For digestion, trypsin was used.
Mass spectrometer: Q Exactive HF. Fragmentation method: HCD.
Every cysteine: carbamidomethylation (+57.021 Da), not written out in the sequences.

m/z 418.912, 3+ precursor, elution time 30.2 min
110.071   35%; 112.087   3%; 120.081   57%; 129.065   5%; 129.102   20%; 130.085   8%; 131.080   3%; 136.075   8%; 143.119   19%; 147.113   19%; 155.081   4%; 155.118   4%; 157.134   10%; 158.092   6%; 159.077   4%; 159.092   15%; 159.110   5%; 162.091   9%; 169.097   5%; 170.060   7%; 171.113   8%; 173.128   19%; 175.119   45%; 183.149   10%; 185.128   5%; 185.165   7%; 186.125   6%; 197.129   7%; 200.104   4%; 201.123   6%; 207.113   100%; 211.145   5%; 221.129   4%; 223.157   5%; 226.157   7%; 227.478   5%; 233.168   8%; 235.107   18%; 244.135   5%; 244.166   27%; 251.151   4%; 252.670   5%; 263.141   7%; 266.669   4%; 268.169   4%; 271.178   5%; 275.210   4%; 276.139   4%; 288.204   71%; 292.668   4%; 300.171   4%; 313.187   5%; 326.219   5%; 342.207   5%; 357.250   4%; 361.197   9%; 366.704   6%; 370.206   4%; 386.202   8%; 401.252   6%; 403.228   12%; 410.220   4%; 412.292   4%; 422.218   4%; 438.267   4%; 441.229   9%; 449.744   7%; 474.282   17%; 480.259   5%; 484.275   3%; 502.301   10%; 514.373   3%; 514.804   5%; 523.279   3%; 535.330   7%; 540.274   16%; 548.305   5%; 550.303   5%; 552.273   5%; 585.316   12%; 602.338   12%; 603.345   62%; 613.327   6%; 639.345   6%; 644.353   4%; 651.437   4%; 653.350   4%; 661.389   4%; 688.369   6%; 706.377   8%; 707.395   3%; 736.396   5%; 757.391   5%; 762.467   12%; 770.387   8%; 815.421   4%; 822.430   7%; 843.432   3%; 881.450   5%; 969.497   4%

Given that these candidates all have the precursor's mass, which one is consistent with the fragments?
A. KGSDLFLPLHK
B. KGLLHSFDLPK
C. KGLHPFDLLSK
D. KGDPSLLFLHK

B, KGLLHSFDLPK. b and y ions with a match: 2 for A, 9 for B, 2 for C and 2 for D.

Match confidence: 99%
Fragment ions: {"imm H": 110.07, "imm F": 120.08, "y1-H2O": 129.10, "y1-NH3": 130.09, "y1": 147.11, "b2-NH3": 169.10, "b2": 186.13, "y2-H2O": 226.16, "y2": 244.17, "y3": 357.25, "b4": 412.29, "y7 2+": 422.22, "b8-NH3 2+": 441.23, "b8 2+": 449.74, "y6-H2O": 688.37, "y6": 706.38, "y7": 843.43, "b8-NH3": 881.45}
Another precursor seems to contribute: AGKEPGLQIWR [z=3] - b2 129.07, y1 175.12, y2 361.20, b4 386.20, y3 474.28, b6 540.27, y4 602.34